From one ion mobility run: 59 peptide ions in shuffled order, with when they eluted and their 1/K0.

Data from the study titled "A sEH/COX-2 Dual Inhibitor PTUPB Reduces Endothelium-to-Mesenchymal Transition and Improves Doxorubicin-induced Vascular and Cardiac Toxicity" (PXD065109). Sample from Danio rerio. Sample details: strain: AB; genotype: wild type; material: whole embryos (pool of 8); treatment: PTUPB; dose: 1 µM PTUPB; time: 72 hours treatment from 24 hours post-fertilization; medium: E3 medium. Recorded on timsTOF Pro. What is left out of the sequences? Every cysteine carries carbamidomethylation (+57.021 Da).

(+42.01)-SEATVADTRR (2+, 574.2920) RT 21.3 min; 1/K0 = 0.901
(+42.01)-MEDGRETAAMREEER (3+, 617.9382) RT 58.2 min; 1/K0 = 0.874
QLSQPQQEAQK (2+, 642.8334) RT 19.1 min; 1/K0 = 0.887
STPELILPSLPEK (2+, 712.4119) RT 66.7 min; 1/K0 = 0.942
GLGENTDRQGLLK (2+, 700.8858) RT 27.5 min; 1/K0 = 0.971
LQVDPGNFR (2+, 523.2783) RT 53.9 min; 1/K0 = 0.835
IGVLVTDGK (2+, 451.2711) RT 30.6 min; 1/K0 = 0.759
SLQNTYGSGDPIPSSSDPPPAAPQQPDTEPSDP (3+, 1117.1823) RT 39.6 min; 1/K0 = 1.005
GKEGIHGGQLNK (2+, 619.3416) RT 17.4 min; 1/K0 = 0.889
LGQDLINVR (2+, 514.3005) RT 57.4 min; 1/K0 = 0.810
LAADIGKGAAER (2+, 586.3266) RT 23.0 min; 1/K0 = 0.887
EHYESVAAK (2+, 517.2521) RT 18.2 min; 1/K0 = 0.816
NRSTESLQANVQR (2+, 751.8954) RT 21.9 min; 1/K0 = 0.958
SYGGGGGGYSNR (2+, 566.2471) RT 18.1 min; 1/K0 = 0.833
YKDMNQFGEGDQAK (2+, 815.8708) RT 24.1 min; 1/K0 = 1.002
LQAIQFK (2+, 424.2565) RT 33.1 min; 1/K0 = 0.740
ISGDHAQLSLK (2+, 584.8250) RT 26.1 min; 1/K0 = 0.916
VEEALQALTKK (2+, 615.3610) RT 30.4 min; 1/K0 = 0.916
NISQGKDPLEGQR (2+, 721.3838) RT 23.9 min; 1/K0 = 0.980
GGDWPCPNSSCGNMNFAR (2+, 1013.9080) RT 53.2 min; 1/K0 = 1.121
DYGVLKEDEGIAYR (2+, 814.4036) RT 62.0 min; 1/K0 = 1.054
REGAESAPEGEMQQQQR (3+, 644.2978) RT 20.5 min; 1/K0 = 0.773
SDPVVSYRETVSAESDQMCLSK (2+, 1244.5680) RT 61.7 min; 1/K0 = 1.235
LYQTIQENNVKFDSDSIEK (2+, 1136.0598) RT 62.5 min; 1/K0 = 1.241
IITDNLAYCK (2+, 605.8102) RT 51.6 min; 1/K0 = 0.889
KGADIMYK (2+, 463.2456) RT 22.1 min; 1/K0 = 0.789
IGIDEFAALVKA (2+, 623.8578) RT 67.8 min; 1/K0 = 0.899
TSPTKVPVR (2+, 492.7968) RT 20.2 min; 1/K0 = 0.786
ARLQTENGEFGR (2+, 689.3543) RT 23.5 min; 1/K0 = 0.947
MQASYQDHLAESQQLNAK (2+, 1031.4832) RT 58.0 min; 1/K0 = 1.154
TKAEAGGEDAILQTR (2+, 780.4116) RT 26.9 min; 1/K0 = 0.992
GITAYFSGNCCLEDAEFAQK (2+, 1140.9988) RT 61.2 min; 1/K0 = 1.199
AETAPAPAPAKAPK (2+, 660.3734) RT 20.7 min; 1/K0 = 0.945
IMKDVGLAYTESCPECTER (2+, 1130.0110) RT 63.5 min; 1/K0 = 1.171
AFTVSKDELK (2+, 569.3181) RT 27.9 min; 1/K0 = 0.891
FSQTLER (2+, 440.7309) RT 23.4 min; 1/K0 = 0.759
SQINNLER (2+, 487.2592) RT 22.5 min; 1/K0 = 0.806
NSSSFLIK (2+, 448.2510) RT 31.7 min; 1/K0 = 0.762
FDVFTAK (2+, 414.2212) RT 35.9 min; 1/K0 = 0.729
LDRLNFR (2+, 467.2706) RT 28.2 min; 1/K0 = 0.792
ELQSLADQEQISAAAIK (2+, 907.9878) RT 54.7 min; 1/K0 = 1.085
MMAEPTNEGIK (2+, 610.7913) RT 26.9 min; 1/K0 = 0.859
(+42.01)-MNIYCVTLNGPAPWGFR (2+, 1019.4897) RT 67.1 min; 1/K0 = 1.174
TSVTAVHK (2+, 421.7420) RT 16.6 min; 1/K0 = 0.743
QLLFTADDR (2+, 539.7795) RT 58.6 min; 1/K0 = 0.855
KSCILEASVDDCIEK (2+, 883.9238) RT 64.2 min; 1/K0 = 1.056
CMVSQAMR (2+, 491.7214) RT 24.3 min; 1/K0 = 0.791
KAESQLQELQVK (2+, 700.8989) RT 28.3 min; 1/K0 = 0.975
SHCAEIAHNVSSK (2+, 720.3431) RT 18.4 min; 1/K0 = 0.965
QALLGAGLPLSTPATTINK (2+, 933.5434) RT 66.9 min; 1/K0 = 1.119
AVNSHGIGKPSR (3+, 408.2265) RT 17.9 min; 1/K0 = 0.760
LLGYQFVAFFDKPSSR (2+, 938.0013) RT 68.4 min; 1/K0 = 1.153
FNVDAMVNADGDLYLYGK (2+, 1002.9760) RT 66.9 min; 1/K0 = 1.136
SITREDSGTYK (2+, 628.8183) RT 18.8 min; 1/K0 = 0.883
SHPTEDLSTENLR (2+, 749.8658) RT 26.0 min; 1/K0 = 0.945
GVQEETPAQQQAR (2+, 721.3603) RT 19.9 min; 1/K0 = 0.919
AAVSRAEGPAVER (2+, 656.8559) RT 20.7 min; 1/K0 = 0.918
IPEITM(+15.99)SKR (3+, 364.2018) RT 23.7 min; 1/K0 = 0.681
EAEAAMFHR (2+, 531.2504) RT 24.5 min; 1/K0 = 0.847